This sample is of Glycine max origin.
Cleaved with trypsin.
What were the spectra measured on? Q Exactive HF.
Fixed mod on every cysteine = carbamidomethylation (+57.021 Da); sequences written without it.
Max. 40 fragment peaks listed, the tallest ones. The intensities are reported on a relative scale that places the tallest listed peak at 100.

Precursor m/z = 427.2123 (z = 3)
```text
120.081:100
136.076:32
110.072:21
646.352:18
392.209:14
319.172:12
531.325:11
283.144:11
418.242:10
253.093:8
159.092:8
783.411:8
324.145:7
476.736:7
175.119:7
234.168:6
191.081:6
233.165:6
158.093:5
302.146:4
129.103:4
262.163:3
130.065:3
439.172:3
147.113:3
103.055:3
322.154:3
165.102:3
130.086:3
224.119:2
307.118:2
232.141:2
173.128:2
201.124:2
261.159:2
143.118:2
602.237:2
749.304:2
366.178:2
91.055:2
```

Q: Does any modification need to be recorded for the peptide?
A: No, none to report.

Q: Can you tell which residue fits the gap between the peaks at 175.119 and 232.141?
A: Between the peaks lies a gap of 57.022, matching glycine (G), for which the residue mass is 57.021.

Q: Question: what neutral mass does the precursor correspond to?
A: 1278.615 Da, which is the difference m/z − 1.00728 multiplied by 3.

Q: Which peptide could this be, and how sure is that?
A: {"FYWHDIVSGR": "99%"}

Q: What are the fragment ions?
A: 175.119 -> y1; 232.141 -> y2; 319.172 -> y3; 418.242 -> y4; 531.325 -> y5; 646.352 -> y6; 783.411 -> y7; 392.209 -> y7++; 749.304 -> b5; 158.093 -> y1-NH3; 302.146 -> y3-NH3; 476.736 -> y8-NH3++; 283.144 -> a2; 253.093 -> internal HD; 324.145 -> internal WH; 366.178 -> internal HDI; 439.172 -> internal WHD; 602.237 -> internal YWHD; 110.072 -> immonium H; 120.081 -> immonium F; 136.076 -> immonium Y; 159.092 -> immonium W